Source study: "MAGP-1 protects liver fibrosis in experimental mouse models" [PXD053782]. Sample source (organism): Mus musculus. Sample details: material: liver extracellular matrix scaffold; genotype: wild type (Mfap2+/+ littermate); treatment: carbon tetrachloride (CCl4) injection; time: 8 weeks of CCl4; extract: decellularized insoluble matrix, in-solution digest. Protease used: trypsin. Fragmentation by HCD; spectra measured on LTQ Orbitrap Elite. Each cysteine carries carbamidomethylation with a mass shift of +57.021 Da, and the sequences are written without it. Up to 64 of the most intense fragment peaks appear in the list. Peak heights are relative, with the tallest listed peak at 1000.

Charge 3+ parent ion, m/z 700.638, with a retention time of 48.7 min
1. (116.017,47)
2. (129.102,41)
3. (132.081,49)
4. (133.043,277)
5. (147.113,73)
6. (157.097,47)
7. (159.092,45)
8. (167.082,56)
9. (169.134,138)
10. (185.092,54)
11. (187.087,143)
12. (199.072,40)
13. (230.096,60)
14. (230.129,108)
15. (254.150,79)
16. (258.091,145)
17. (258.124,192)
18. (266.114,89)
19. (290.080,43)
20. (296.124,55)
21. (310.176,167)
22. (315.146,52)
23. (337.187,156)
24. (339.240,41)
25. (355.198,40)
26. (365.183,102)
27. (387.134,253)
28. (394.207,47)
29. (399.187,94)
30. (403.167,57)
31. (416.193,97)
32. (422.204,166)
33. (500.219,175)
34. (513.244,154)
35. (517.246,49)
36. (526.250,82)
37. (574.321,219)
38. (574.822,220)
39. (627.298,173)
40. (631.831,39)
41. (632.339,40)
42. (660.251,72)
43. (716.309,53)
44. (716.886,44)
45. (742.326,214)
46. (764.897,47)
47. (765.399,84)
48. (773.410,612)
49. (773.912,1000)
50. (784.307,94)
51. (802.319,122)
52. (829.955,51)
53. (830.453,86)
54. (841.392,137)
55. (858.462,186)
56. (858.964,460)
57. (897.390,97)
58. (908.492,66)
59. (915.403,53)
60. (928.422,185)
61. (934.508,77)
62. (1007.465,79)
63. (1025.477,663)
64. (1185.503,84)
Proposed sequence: AWGTPCELCPSVN(deam)TSEYK (prob. 99%)
PTMs: deamidation on N13 | Chemical formula: C90H134N22O32S2 | Share of listed intensity explained: 44% | Cleavages seen: 14 of 17 | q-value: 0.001 | Organism: Mus musculus | Precursor neutral mass: 2098.892 Da
Identified fragments:
1. (116.017,47) unknown
2. (129.102,41) y1-H2O
3. (132.081,49) unknown
4. (133.043,277) C(cam) immonium
5. (147.113,73) y1
6. (157.097,47) unknown
7. (159.092,45) W immonium
8. (167.082,56) unknown
9. (169.134,138) unknown
10. (185.092,54) unknown
11. (187.087,143) unknown
12. (199.072,40) unknown
13. (230.096,60) unknown
14. (230.129,108) a2
15. (254.150,79) unknown
16. (258.091,145) unknown
17. (258.124,192) b2
18. (266.114,89) unknown
19. (290.080,43) unknown
20. (296.124,55) unknown
21. (310.176,167) y2
22. (315.146,52) b3
23. (337.187,156) unknown
24. (339.240,41) unknown
25. (355.198,40) unknown
26. (365.183,102) unknown
27. (387.134,253) int(PCE)
28. (394.207,47) unknown
29. (399.187,94) int(PSVN(deam))
30. (403.167,57) int(CEL)
31. (416.193,97) b4
32. (422.204,166) unknown
33. (500.219,175) int(PCEL)
34. (513.244,154) b5
35. (517.246,49) unknown
36. (526.250,82) y4
37. (574.321,219) unknown
38. (574.822,220) unknown
39. (627.298,173) y5
40. (631.831,39) unknown
41. (632.339,40) unknown
42. (660.251,72) int(PCELC)
43. (716.309,53) unknown
44. (716.886,44) unknown
45. (742.326,214) y6
46. (764.897,47) unknown
47. (765.399,84) unknown
48. (773.410,612) unknown
49. (773.912,1000) unknown
50. (784.307,94) b7-H2O
51. (802.319,122) b7
52. (829.955,51) unknown
53. (830.453,86) unknown
54. (841.392,137) y7
55. (858.462,186) unknown
56. (858.964,460) unknown
57. (897.390,97) b8-H2O
58. (908.492,66) unknown
59. (915.403,53) b8
60. (928.422,185) y8
61. (934.508,77) unknown
62. (1007.465,79) y9-H2O
63. (1025.477,663) y9
64. (1185.503,84) y10